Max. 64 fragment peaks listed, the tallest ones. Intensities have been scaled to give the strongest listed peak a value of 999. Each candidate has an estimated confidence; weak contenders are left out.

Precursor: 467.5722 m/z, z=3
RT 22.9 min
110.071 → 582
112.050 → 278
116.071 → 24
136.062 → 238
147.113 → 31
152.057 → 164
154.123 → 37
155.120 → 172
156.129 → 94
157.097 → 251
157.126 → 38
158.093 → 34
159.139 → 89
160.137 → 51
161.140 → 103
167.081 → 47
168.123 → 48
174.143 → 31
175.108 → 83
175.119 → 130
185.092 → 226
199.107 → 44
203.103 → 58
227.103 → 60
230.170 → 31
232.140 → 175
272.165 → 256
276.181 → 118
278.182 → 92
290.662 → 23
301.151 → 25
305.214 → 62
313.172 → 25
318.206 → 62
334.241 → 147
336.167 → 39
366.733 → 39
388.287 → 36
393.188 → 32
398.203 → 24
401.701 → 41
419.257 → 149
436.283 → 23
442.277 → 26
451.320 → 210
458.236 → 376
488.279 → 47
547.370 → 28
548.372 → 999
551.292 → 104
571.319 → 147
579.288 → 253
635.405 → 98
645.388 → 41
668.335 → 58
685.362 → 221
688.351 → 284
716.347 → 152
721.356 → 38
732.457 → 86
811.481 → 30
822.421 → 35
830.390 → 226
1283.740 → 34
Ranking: {"(+304.21)-NC(+57.02)HNLPEGR": "99%"}
PTMs: a TMTpro tag on the N-terminus and carbamidomethylation on C2 | Calculated monoisotopic mass: 1399.6951 Da | Precursor error: -0.3 ppm | Bonds covered: 7 of 8 | Precursor neutral mass: 1399.695 Da
Peak annotations:
110.071 → 582 H immonium
112.050 → 278 ?
116.071 → 24 ?
136.062 → 238 ?
147.113 → 31 ?
152.057 → 164 ?
154.123 → 37 ?
155.120 → 172 ?
156.129 → 94 ?
157.097 → 251 ?
157.126 → 38 ?
158.093 → 34 y1-NH3
159.139 → 89 ?
160.137 → 51 ?
161.140 → 103 ?
167.081 → 47 ?
168.123 → 48 ?
174.143 → 31 ?
175.108 → 83 ?
175.119 → 130 y1
185.092 → 226 ?
199.107 → 44 ?
203.103 → 58 ?
227.103 → 60 ?
230.170 → 31 ?
232.140 → 175 y2
272.165 → 256 ?
276.181 → 118 ?
278.182 → 92 ?
290.662 → 23 ?
301.151 → 25 ?
305.214 → 62 tag ion
313.172 → 25 ?
318.206 → 62 ?
334.241 → 147 ?
336.167 → 39 ?
366.733 → 39 ?
388.287 → 36 ?
393.188 → 32 ?
398.203 → 24 ?
401.701 → 41 ?
419.257 → 149 b1
436.283 → 23 ?
442.277 → 26 ?
451.320 → 210 ?
458.236 → 376 y4
488.279 → 47 ?
547.370 → 28 ?
548.372 → 999 ?
551.292 → 104 a2
571.319 → 147 y5
579.288 → 253 b2
635.405 → 98 ?
645.388 → 41 ?
668.335 → 58 y6-NH3
685.362 → 221 y6
688.351 → 284 a3
716.347 → 152 b3
721.356 → 38 ?
732.457 → 86 ?
811.481 → 30 ?
822.421 → 35 y7
830.390 → 226 b4
1283.740 → 34 ?

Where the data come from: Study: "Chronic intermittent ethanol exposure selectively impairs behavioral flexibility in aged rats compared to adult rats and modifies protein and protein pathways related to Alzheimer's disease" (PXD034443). Species: Rattus norvegicus. Sample conditions: material: hippocampus; time: young adult (8 weeks old at start); extract: phosphopeptide enrichment; tmt mix: ethanol gavage and water gavage rats; fraction: 10. Proteins were digested with trypsin. MS/MS acquired on Q Exactive HF.